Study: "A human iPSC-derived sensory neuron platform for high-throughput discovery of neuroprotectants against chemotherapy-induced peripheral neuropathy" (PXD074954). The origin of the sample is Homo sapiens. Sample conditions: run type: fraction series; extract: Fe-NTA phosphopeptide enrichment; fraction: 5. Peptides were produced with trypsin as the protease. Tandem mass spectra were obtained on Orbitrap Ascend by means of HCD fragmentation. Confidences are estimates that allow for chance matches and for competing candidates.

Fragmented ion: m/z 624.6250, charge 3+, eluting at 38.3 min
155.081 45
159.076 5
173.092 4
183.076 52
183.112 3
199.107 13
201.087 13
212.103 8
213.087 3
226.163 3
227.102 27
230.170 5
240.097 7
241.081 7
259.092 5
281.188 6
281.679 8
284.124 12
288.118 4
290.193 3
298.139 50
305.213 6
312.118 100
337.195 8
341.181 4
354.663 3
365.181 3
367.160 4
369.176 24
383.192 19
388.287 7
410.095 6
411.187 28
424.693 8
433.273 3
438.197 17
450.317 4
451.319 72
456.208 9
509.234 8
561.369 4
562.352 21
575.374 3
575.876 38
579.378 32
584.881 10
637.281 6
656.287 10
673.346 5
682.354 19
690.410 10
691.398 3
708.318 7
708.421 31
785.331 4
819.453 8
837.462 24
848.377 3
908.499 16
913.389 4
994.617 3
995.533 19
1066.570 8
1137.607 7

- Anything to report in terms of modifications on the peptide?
  Yes. To report: acetylation on the N-terminus, phosphorylation on S1 and a TMTpro tag on K14.

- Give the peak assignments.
  451.319 = y1 +K[TMTpro]; 226.163 = y1++; 579.378 = y2 +Q; 290.193 = y2++; 708.421 = y3 +E; 837.462 = y4 +E; 908.499 = y5 +A; 995.533 = y6 +S; 1066.570 = y7 +A; 1137.607 = y8 +A; 682.354 = y10++ +PE; 410.095 = b3 +[Acetyl]-S[Phospho]AE; 561.369 = y2-H2O; 562.352 = y2-NH3; 281.679 = y2-NH3++; 690.410 = y3-H2O; 691.398 = y3-NH3; 819.453 = y4-H2O; 673.346 = y10-H2O++; 183.076 = b2-H3PO4; 312.118 = b3-H3PO4; 411.187 = b4-H3PO4; 637.281 = b6-H3PO4; 708.318 = b7-H3PO4; 159.076 = internal AS; 173.092 = internal AE-CO; 199.107 = internal PE-CO; 201.087 = internal AE; 227.102 = internal PE; 241.081 = internal EE-H2O; 259.092 = internal EE; 288.118 = internal SAE; 298.139 = internal PEA; 369.176 = internal PEAA; 456.208 = internal PEAAS; 305.213 = tag ion

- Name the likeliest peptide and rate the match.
  [Acetyl]-S[Phospho]AEVPEAASAEEQK[TMTpro] - near certain

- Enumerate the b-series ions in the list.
  b3.

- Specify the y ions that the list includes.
  y1, y2, y3, y4, y5, y6, y7, y8 and y10.

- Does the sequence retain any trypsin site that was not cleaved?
  Missed cleavages: none.

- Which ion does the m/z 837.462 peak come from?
  m/z 837.462: y4, the last 4 residues (EEQK), charge 1+.